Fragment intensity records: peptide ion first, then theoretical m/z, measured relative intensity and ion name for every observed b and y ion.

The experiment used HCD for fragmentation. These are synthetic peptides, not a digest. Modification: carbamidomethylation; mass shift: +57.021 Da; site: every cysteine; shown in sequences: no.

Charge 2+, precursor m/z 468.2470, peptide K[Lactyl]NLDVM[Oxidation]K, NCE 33
(147.113,711) = y1
(272.142,16) = b4++
(294.148,852) = y2
(315.166,999) = b2
(393.217,511) = y3
(428.250,349) = b3
(508.244,646) = y4
(543.277,369) = b4
(621.328,676) = y5
(642.346,140) = b5
(735.371,766) = y6

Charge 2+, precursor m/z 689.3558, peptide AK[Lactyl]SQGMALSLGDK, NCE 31
(147.113,129) = y1
(262.140,37) = y2
(272.160,999) = b2
(319.161,207) = y3
(352.203,9) = y7++
(359.193,293) = b3
(432.245,195) = y4
(473.737,5) = b9++
(487.251,11) = b4
(519.277,361) = y5
(544.273,42) = b5
(616.303,19) = b12++
(632.361,110) = y6
(653.837,34) = y12++
(675.313,67) = b6
(703.398,275) = y7
(746.350,20) = b7
(834.439,59) = y8
(859.434,6) = b8
(891.460,497) = y9
(946.466,1) = b9
(1019.519,148) = y10
(1106.551,908) = y11

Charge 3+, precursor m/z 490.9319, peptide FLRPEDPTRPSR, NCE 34
(175.119,51) = y1
(180.106,5) = y3++
(258.156,5) = y4++
(261.160,14) = b2
(262.151,4) = y2
(308.680,7) = y5++
(357.206,999) = y6++
(359.204,66) = y3
(379.695,5) = b6++
(414.720,16) = y7++
(417.261,51) = b3
(479.241,3) = y8++
(515.305,3) = y4
(527.767,58) = y9++
(556.796,3) = b9++
(616.353,4) = y5
(643.356,32) = b5
(648.838,3) = b11++
(713.405,7) = y6
(758.383,487) = b6
(855.436,2) = b7

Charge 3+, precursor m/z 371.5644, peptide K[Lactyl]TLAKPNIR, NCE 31
(175.119,999) = y1
(250.153,241) = y4++
(288.203,375) = y2
(302.171,189) = b2
(314.200,450) = y5++
(349.719,185) = y6++
(356.224,7) = b6++
(402.246,77) = y3
(406.261,457) = y7++
(415.255,38) = b3
(456.785,562) = y8++
(486.292,14) = b4
(499.299,799) = y4
(698.431,255) = y6

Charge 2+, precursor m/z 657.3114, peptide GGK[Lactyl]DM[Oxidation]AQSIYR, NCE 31
(115.050,98) = b2
(175.119,999) = y1
(315.166,632) = b3
(338.182,241) = y2
(430.193,73) = b4
(451.266,112) = y3
(500.232,20) = y8++
(538.298,325) = y4
(577.229,64) = b5
(666.357,168) = y5
(737.394,343) = y6
(776.324,20) = b7
(863.356,10) = b8
(884.429,136) = y7
(999.456,267) = y8
(1199.573,6) = y9

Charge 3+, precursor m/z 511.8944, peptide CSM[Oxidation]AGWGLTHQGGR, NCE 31
(175.119,999) = y1
(232.140,25) = y2
(277.643,233) = y5++
(289.162,470) = y3
(328.167,556) = y6++
(384.709,77) = y7++
(413.220,515) = y8++
(417.220,487) = y4
(506.260,214) = y9++
(523.164,40) = b5
(534.770,381) = y10++
(554.279,420) = y5
(570.289,339) = y11++
(643.807,260) = y12++
(687.323,152) = y13++
(766.265,29) = b7
(768.411,82) = y7
(825.433,390) = y8
(879.349,3) = b8
(1011.512,46) = y9
(1068.533,120) = y10
(1139.570,43) = y11

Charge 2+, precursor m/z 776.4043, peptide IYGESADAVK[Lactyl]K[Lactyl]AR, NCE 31
(175.119,331) = y1
(246.156,130) = y2
(277.155,357) = b2
(334.176,354) = b3
(446.272,192) = y3
(463.219,103) = b4
(466.264,25) = y7++
(621.288,9) = b6
(646.388,455) = y4
(719.862,46) = y12++
(736.315,12) = b7
(745.457,94) = y5
(807.352,21) = b8
(816.494,333) = y6
(906.420,19) = b9
(931.521,297) = y7
(1002.558,338) = y8
(1089.590,374) = y9
(1218.632,75) = y10
(1275.654,999) = y11
(1438.717,41) = y12